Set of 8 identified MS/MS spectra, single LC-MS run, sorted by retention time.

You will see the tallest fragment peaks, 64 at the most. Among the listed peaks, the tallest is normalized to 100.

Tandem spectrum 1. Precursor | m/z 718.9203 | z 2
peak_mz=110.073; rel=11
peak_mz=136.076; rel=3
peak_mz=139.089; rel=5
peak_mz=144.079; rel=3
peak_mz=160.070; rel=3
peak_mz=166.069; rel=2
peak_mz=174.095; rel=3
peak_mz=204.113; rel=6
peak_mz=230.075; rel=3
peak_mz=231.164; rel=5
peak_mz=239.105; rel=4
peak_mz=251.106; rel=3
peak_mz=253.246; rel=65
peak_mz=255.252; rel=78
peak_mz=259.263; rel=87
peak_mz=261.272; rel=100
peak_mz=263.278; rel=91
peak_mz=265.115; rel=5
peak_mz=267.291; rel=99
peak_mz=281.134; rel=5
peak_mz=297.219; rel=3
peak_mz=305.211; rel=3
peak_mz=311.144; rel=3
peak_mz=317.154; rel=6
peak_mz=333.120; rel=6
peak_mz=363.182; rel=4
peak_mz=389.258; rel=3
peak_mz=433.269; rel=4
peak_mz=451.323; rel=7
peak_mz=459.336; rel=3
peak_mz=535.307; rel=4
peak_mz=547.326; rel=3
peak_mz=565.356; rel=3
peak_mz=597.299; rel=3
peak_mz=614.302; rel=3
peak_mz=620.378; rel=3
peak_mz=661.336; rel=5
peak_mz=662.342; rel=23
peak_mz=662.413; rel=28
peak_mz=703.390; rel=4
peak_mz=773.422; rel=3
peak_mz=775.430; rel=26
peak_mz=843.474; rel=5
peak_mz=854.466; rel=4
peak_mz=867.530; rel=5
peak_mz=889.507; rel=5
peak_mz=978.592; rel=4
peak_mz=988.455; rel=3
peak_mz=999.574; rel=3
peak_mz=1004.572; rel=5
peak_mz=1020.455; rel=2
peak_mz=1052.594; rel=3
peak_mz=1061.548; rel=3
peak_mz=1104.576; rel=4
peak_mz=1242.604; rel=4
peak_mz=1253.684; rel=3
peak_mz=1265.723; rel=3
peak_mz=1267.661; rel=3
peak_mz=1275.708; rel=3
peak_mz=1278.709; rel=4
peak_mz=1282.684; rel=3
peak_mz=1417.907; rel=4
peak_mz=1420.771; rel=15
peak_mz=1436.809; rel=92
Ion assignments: {"433.269": "b1", "451.323": "y1", "547.326": "b2", "565.356": "y2", "662.342": "b3", "662.413": "y3", "775.430": "b4", "854.466": "b5-H2O", "1004.572": "y6"}
Peptide: [TMTpro]-QNDIPNK[TMTpro], high, 90%
Neutral mass: 1435.826 Da

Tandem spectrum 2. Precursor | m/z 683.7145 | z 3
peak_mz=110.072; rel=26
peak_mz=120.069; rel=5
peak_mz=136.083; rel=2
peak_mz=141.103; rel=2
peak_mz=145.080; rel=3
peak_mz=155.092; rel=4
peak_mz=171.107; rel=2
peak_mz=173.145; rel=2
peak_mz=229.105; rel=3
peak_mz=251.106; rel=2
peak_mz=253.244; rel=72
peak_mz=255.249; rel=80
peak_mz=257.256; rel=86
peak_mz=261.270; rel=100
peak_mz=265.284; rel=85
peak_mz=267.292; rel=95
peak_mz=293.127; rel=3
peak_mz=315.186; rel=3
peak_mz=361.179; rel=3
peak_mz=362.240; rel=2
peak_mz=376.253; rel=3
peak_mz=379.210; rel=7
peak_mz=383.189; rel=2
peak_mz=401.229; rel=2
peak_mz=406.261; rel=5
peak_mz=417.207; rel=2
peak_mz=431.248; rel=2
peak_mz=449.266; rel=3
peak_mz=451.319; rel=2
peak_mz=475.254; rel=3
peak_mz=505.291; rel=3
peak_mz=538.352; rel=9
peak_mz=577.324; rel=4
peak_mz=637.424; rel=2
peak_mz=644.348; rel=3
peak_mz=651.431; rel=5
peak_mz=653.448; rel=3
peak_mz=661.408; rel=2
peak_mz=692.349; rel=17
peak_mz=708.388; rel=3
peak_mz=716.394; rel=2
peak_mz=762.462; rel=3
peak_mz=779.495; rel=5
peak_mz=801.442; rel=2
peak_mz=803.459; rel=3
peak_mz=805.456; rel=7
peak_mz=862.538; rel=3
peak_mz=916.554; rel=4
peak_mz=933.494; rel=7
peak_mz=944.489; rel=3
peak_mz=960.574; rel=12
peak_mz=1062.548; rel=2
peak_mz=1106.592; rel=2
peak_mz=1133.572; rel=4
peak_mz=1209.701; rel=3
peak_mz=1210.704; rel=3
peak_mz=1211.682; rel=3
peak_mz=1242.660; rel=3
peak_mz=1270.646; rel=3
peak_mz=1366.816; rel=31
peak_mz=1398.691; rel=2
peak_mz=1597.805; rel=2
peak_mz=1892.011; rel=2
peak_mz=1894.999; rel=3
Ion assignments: {"110.072": "immonium H", "362.240": "b1", "449.266": "b2", "451.319": "y1", "538.352": "y2", "577.324": "b3", "651.431": "y3", "692.349": "b4", "762.462": "y4-NH3", "779.495": "y4", "916.554": "y5", "933.494": "b6", "1062.548": "b7", "1133.572": "b8", "1270.646": "b9", "1398.691": "b10"}
Peptide: [TMTpro]-GSQDLQEAHQLSK[TMTpro], high, 90%
Neutral mass: 2048.122 Da

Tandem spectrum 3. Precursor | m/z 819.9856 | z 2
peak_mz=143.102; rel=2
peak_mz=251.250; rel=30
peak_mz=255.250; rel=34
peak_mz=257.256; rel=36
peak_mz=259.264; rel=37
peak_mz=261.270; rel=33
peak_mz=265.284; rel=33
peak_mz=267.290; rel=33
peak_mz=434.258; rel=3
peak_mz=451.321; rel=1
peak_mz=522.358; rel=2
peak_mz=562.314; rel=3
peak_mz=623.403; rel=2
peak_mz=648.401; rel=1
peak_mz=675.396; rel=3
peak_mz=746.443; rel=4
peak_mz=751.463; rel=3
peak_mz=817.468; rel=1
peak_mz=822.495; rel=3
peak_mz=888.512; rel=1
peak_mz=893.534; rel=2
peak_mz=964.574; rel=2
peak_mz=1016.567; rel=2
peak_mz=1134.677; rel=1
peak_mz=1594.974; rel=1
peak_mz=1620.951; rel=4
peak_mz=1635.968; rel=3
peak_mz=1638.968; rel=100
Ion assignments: {"434.258": "b1", "451.321": "y1", "522.358": "y2", "562.314": "b3", "623.403": "y3", "675.396": "b4", "746.443": "b5", "751.463": "y4", "817.468": "b6", "822.495": "y5", "888.512": "b7", "893.534": "y6", "964.574": "y7", "1016.567": "b8", "1134.677": "y9", "1638.968": "p"}
Peptide: [TMTpro]-EAGIAAAQTAK[TMTpro], high, 90%
Neutral mass: 1637.957 Da

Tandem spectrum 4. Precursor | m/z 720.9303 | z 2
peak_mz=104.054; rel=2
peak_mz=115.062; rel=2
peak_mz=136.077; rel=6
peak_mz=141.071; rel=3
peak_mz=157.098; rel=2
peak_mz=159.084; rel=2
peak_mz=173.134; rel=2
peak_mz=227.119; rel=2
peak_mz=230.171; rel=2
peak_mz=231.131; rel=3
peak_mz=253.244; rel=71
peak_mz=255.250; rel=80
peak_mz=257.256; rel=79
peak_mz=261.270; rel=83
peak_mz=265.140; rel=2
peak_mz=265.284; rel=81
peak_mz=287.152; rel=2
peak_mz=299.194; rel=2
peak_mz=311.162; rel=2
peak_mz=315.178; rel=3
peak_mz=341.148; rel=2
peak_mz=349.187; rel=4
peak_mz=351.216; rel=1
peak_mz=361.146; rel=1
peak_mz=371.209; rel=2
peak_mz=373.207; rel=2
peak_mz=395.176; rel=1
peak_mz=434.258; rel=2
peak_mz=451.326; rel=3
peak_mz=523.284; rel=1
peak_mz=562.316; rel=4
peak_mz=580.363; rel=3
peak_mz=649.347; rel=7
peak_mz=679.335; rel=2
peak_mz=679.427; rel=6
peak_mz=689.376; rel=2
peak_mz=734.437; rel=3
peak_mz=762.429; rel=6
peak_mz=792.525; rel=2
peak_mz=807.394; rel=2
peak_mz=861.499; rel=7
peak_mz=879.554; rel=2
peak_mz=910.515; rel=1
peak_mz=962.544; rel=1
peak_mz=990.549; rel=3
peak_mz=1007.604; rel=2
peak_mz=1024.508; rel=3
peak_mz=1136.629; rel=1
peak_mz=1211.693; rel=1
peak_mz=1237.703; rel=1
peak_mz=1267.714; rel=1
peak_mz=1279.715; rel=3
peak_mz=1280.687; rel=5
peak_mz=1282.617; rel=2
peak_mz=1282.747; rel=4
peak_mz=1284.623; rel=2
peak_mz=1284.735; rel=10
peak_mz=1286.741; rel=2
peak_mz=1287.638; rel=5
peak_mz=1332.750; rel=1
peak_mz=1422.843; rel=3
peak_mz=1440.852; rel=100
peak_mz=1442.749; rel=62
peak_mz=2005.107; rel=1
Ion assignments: {"434.258": "b1", "451.326": "y1", "562.316": "b2", "580.363": "y2", "649.347": "b3", "679.427": "y3", "734.437": "a4", "762.429": "b4", "792.525": "y4", "861.499": "b5", "879.554": "y5", "962.544": "a6", "990.549": "b6", "1007.604": "y6", "1440.852": "p"}
Peptide: [TMTpro]-EQSIVEK[TMTpro], high, 90%
Neutral mass: 1439.846 Da

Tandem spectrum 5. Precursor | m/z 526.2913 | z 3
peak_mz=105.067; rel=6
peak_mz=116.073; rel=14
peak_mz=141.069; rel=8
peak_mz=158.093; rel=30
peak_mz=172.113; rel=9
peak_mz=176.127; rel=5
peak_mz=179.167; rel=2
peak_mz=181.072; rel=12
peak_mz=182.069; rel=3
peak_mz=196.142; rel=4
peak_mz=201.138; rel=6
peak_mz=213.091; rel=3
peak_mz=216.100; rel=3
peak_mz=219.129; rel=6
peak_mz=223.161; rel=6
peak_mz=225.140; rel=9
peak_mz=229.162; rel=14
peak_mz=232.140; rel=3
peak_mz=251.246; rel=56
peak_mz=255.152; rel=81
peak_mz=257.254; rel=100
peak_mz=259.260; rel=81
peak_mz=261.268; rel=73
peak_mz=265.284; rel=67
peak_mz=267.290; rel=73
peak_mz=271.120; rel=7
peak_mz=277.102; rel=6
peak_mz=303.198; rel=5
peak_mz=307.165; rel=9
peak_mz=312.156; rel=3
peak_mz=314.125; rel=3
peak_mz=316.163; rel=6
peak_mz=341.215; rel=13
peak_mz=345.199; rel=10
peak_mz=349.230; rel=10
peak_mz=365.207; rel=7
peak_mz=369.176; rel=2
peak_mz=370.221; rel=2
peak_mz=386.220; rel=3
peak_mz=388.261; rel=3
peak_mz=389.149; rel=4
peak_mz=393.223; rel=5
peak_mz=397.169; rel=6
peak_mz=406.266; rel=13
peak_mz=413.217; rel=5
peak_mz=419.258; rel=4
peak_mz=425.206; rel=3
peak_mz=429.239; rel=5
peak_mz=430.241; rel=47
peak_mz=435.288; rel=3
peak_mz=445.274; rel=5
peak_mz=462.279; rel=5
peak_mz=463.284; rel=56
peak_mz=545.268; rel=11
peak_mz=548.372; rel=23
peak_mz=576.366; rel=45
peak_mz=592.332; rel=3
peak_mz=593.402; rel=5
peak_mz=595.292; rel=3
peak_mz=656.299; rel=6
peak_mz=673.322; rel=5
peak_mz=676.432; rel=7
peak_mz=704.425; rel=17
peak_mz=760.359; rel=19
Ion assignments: {"158.093": "y1-NH3", "232.140": "y2", "316.163": "y3-NH3", "406.266": "b1", "413.217": "y4-NH3", "430.241": "y4", "435.288": "a2", "445.274": "b2-H2O", "463.284": "b2", "545.268": "y5", "548.372": "a3", "576.366": "b3", "656.299": "y6-NH3", "673.322": "y6", "676.432": "a4", "704.425": "b4", "760.359": "y7"}
Peptide: [TMTpro]-TGLQLSQDPTGR, very high, 99%
Neutral mass: 1575.852 Da

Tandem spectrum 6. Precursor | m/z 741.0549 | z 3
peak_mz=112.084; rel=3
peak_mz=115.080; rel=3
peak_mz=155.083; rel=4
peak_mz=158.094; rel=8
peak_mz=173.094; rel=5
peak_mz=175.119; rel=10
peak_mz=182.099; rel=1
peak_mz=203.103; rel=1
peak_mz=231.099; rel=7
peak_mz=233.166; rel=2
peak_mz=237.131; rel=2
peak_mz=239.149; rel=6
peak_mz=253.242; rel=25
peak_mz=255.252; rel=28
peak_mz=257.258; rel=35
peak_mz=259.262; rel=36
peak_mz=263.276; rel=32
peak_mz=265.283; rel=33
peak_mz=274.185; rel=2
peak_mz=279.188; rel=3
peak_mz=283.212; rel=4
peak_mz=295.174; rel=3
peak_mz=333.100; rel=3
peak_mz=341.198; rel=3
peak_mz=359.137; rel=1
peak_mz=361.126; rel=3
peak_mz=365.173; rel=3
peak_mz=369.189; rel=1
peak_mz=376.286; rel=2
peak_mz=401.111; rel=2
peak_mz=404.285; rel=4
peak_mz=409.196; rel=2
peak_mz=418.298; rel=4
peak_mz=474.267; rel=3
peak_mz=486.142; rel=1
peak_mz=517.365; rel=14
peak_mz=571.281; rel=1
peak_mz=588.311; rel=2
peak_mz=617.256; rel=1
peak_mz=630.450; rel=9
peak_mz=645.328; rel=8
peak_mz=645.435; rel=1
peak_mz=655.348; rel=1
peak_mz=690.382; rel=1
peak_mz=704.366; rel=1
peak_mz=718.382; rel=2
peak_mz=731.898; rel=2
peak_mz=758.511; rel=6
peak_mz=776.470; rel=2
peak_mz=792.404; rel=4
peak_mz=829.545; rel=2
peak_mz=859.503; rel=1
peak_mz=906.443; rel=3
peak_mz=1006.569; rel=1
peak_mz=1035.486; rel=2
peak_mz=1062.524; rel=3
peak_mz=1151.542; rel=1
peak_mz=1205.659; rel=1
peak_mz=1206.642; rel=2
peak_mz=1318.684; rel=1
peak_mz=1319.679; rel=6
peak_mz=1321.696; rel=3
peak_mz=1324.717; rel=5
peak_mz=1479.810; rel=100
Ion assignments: {"158.094": "y1-NH3", "175.119": "y1", "376.286": "a1", "404.285": "b1", "474.267": "y4", "517.365": "b2", "571.281": "y5-NH3", "588.311": "y5", "630.450": "b3", "645.328": "y6", "758.511": "b4", "792.404": "y7", "829.545": "b5", "906.443": "y8", "1035.486": "y9"}
Peptide: [TMTpro]-VLIQANQDENFGNTTPR, very high, 99%
Neutral mass: 2220.143 Da

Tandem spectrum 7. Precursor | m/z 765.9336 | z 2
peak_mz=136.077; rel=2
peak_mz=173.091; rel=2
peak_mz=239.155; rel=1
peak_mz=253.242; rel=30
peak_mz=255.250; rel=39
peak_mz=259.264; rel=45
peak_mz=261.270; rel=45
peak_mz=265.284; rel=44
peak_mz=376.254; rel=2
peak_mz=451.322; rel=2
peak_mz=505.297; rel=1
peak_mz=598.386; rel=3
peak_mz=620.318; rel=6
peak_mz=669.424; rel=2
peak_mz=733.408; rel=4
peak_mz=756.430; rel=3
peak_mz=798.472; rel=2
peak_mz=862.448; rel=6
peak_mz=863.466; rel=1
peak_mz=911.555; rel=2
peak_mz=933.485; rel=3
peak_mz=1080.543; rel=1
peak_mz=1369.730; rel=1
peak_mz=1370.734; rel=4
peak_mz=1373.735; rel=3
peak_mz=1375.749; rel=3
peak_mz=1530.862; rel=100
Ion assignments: {"376.254": "b1", "451.322": "y1", "505.297": "b2", "598.386": "y2", "620.318": "b3", "669.424": "y3", "733.408": "b4", "798.472": "y4", "862.448": "b5", "911.555": "y5", "933.485": "b6", "1080.543": "b7", "1530.862": "p"}
Peptide: [TMTpro]-AEDIEAFK[TMTpro], high, 90%
Neutral mass: 1529.853 Da

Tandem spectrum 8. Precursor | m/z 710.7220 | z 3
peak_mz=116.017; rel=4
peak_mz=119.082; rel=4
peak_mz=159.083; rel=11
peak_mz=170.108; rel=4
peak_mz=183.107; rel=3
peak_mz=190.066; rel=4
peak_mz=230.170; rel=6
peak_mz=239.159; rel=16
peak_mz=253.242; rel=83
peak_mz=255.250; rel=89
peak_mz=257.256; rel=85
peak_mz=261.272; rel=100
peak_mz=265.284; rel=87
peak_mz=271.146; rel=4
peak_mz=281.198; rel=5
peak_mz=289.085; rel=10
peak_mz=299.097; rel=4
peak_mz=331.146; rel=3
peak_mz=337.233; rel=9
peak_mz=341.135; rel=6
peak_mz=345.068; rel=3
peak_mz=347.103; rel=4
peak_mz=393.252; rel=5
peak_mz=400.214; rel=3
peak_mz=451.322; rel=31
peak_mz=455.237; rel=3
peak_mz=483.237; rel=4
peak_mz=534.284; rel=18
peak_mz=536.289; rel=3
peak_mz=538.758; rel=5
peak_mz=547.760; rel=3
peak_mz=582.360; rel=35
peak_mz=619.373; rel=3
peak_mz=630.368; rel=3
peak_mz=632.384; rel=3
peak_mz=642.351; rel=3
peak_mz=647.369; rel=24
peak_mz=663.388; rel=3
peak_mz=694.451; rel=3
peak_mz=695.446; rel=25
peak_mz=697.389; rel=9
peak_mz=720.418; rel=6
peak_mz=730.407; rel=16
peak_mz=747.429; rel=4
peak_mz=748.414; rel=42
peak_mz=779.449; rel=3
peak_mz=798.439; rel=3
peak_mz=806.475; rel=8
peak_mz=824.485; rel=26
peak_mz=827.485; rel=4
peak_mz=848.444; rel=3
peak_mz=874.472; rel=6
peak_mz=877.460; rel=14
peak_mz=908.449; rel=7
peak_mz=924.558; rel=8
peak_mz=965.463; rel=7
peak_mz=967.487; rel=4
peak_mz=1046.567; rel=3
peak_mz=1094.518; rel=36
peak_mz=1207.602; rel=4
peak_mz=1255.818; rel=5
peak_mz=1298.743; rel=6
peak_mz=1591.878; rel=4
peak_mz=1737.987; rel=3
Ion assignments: {"347.103": "int(C[Carbamidomethyl]GE)", "451.322": "y1", "534.284": "b2", "582.360": "y2", "619.373": "a3", "647.369": "b3", "695.446": "y3", "720.418": "a4", "730.407": "b4-H2O", "748.414": "b4", "806.475": "y4-H2O", "824.485": "y4", "908.449": "b5", "965.463": "b6", "1094.518": "b7", "1207.602": "b8"}
Peptide: [TMTpro]-NDLTC[Carbamidomethyl]GEIVELMK[TMTpro], very high, 99%
Neutral mass: 2129.144 Da

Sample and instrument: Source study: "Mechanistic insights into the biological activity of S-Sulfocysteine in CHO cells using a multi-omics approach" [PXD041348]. This one is from Cricetulus griseus. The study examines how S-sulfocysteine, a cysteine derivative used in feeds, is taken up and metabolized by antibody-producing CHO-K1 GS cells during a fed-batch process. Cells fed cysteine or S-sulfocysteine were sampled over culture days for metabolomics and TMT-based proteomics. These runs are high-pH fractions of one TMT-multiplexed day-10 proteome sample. The digest was prepared with trypsin. The mass spectrometer used for acquisition was timsTOF Pro.